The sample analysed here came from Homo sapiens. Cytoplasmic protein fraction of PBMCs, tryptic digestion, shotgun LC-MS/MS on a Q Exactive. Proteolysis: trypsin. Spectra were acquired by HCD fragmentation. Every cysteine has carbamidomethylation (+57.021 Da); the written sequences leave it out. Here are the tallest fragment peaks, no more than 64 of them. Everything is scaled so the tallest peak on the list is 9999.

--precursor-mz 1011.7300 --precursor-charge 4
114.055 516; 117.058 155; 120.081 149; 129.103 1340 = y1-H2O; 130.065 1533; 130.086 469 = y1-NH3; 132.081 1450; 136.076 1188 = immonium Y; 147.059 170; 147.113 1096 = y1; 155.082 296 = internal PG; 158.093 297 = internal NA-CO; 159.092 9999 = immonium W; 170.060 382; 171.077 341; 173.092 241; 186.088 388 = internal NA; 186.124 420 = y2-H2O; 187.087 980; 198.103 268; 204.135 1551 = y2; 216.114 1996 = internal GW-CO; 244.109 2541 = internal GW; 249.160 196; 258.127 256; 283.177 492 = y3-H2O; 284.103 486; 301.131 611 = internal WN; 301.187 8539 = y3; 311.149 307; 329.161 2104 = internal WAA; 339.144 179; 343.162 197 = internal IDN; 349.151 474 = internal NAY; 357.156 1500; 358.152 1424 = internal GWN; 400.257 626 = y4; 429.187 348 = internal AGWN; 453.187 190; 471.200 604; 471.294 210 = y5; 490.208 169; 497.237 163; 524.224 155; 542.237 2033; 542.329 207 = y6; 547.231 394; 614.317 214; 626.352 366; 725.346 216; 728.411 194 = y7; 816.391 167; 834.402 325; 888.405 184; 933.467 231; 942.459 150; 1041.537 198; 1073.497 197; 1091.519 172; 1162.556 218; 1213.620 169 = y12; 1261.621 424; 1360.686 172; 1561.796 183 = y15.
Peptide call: MAGWNAYIDNLMADGTCQDAAIVGYKDSPSVWAAVPGK picked at isotope +1
Estimated confidence: 0.55